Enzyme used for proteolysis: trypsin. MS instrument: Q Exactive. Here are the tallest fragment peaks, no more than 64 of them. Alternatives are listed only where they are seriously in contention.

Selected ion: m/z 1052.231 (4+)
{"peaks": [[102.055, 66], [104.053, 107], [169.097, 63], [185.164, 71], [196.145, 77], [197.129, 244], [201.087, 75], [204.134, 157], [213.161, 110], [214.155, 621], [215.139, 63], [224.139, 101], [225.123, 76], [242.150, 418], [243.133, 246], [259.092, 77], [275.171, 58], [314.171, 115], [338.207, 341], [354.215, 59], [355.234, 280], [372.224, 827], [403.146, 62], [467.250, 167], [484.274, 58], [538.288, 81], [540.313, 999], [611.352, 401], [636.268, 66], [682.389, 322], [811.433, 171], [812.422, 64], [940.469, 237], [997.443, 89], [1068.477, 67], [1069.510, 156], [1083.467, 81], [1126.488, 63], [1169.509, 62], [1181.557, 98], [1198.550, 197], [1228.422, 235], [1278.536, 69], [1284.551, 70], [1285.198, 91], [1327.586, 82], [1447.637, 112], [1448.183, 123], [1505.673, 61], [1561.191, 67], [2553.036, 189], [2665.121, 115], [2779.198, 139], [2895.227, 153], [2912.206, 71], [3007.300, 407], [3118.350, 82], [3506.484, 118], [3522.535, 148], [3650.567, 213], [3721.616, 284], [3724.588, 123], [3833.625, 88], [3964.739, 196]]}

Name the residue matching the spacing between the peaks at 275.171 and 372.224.
gap=97.053; residue=proline (P); residue mass=97.053

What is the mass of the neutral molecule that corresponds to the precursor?
In daltons, 4204.895, from (m/z − 1.00728) × 4.

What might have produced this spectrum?
1) QLLEAESEDAIIDIINQHDKDDDEEEEEEEAAPAPAGK 99%

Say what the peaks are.
| m/z | ion |
|---|---|
| 102.055 | imm(E) |
| 169.097 | AP internal |
| 201.087 | EA internal |
| 204.134 | y(2) |
| 214.155 | a(2) |
| 215.139 | LE-CO internal |
| 224.139 | b(2)-H2O |
| 225.123 | b(2)-NH3 |
| 242.150 | b(2) |
| 243.133 | LE internal |
| 259.092 | EE internal |
| 275.171 | y(3) |
| 314.171 | LEA internal |
| 338.207 | b(3)-NH3 |
| 355.234 | b(3) |
| 372.224 | y(4) |
| 403.146 | SEDA internal |
| 467.250 | b(4)-NH3 |
| 484.274 | b(4) |
| 538.288 | b(5)-NH3 |
| 540.313 | y(6) |
| 611.352 | y(7) |
| 682.389 | y(8) |
| 811.433 | y(9) |
| 940.469 | y(10) |
| 997.443 | b(9)-H2O |
| 1068.477 | b(10)-H2O |
| 1069.510 | y(11) |
| 1181.557 | b(11)-H2O |
| 1198.550 | y(12) |
| 1284.551 | y(35)^3 |
| 1327.586 | y(13) |
| 1447.637 | y(26)^2 |
| 2553.036 | y(23) |
| 2779.198 | y(25) |
| 3007.300 | y(27) |
| 3506.484 | b(30)-H2O |
| 3522.535 | y(32) |
| 3833.625 | y(35)-H2O |
| 3964.739 | y(36) |

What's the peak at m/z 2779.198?
The m/z 2779.198 peak is y(25), meaning the last 25 residues (IINQHDKDDDEEEEEEEAAPAPAGK), charge 1+.

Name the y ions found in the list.
y2, y3, y4, y6, y7, y8, y9, y10, y11, y12, y13, y23, y25, y26, y27, y32, y35 and y36.

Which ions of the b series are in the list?
b2, b3 and b4.